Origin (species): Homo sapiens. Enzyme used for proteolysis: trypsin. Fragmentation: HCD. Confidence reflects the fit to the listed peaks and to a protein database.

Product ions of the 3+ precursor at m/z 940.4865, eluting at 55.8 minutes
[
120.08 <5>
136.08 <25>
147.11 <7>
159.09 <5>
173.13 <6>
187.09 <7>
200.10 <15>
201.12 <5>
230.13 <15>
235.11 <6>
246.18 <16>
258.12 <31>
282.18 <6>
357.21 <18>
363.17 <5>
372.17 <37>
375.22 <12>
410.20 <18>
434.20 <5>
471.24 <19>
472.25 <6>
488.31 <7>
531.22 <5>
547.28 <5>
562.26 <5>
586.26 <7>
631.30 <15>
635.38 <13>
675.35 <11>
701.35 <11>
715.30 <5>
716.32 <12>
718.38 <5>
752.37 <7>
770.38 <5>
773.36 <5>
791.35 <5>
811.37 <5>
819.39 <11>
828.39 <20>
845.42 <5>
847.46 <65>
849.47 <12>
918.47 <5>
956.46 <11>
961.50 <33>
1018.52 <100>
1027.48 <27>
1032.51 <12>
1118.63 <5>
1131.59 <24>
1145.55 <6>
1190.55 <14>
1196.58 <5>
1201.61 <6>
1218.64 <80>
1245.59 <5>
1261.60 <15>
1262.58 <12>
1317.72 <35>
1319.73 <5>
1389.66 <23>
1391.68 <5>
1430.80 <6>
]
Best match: AWNVDELQAYAQLVSLGNPDFIEVK
Confidence in the match: 99%
Modified residues: none
Chemical formula: C129H195N31O40
Monoisotopic mass: 2818.4178 Da
Share of listed intensity explained: 75%
Residues the ladder does not order: A1-W2, S15-L16, P19-D20
Fragment assignments:
  147.11 y1
  246.18 y2
  375.22 y3
  488.31 y4
  635.38 y5
  847.46 y7
  961.50 y8
  1018.52 y9
  1218.64 y11
  1317.72 y12
  1430.80 y13
  258.12 b2
  372.17 b3
  471.24 b4
  586.26 b5
  715.30 b6
  828.39 b7
  956.46 b8
  1027.48 b9
  1190.55 b10
  1261.60 b11
  1389.66 b12
  357.21 y3-18
  472.25 y8-18^2+
  1201.61 y11-17
  811.37 b7-17
  230.13 a2
  173.13 internal SL-28
  200.10 internal QA
  201.12 internal SL
  235.11 internal AY
  363.17 internal QAY
  434.20 internal QAYA
  120.08 immonium F
  136.08 immonium Y
  159.09 immonium W